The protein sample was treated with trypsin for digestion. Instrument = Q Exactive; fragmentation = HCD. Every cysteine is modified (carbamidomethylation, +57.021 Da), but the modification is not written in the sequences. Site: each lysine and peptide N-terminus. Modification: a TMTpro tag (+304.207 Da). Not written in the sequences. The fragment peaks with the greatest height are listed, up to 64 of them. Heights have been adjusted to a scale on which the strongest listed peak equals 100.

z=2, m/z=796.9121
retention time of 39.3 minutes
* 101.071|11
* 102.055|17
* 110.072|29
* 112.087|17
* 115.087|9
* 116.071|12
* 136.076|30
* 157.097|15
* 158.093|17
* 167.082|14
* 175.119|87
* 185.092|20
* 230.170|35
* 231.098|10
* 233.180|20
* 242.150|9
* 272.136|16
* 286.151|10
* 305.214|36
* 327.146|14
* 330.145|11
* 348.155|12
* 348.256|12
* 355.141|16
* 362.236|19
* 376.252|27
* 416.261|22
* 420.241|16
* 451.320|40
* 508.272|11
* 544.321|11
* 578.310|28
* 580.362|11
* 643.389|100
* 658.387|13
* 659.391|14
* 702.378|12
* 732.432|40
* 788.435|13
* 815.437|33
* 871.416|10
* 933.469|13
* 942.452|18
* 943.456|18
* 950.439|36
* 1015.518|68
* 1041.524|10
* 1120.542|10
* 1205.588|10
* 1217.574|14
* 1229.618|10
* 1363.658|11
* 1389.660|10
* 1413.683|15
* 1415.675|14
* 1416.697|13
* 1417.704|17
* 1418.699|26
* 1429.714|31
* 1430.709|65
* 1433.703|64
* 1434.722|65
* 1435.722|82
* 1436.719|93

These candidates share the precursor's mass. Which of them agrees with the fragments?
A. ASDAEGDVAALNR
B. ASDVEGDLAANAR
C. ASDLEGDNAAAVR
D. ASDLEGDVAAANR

Choose A, ASDAEGDVAALNR. A count of matched b and y ions gives 11 for A, 7 for B, 8 for C and 7 for D.

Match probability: 99%
Annotated peaks:
102.055 imm E
112.087 imm R-NH3
158.093 y1-NH3
175.119 y1
242.150 int(VAA)
272.136 y2-NH3
305.214 intact tag
348.256 a1
376.252 b1
544.321 y5
578.310 b3
643.389 y6
815.437 y8
950.439 b7
1015.518 y10
1120.542 b9
1217.574 y12
1418.699 b12